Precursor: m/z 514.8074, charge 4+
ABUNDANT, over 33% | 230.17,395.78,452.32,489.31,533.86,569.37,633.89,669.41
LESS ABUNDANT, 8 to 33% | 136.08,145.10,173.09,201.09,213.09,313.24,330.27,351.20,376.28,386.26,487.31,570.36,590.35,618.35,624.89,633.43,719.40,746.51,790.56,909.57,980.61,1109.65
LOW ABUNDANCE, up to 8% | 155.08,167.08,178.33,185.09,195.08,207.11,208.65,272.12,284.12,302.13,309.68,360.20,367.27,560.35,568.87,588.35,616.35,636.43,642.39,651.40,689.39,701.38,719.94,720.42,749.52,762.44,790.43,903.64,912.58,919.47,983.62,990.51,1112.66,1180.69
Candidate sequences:
- MK(+229.16)ETAEAYLGK(+229.16)K(+229.16) | 99%
Modified residues: a TMT 6/10/11-plex tag on K2, a TMT 6/10/11-plex tag on K11 and a TMT 6/10/11-plex tag on K12 | Molecular formula: C84[13C]12H161N18[15N]3O25S | Calculated mass: 2055.2007 Da | Matched intensity: 78% | Protein's organism: Homo sapiens | Observed mass: 2055.200 Da | Order taken from the database: none
Peak identities:
imm(Y) 136.08
internal-TA-CO 145.10
internal-TA-H2O 155.08
internal-TA 173.09
internal-AE 201.09
intact tag 230.17
internal-AEA 272.12
internal-ETA-H2O 284.12
internal-ETA 302.13
b3++ 309.68
b4-H2O++ 351.20
b4++ 360.20
y2++ 367.27
y1 376.28
y3++ 395.78
y4++ 452.32
internal-K(+229.16)E 487.31
b2 489.31
y5++ 533.86
y6++ 569.37
internal-K(+229.16)ET 588.35
a3 590.35
b3 618.35
y7-H2O++ 624.89
y7++ 633.89
y11+++ 642.39
y8++ 669.41
b4-H2O 701.38
b4 719.40
y9++ 719.94
a5 762.44
b5 790.43
y3 790.56
y4 903.64
b6 919.47
b7 990.51

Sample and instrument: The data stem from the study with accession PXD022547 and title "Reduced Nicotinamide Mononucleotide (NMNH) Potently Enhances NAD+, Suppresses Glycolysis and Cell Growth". organism=Homo sapiens. Experimental condition: material: cultured cells. Digest: trypsin. Fragmentation by HCD; spectra measured on Orbitrap Fusion Lumos.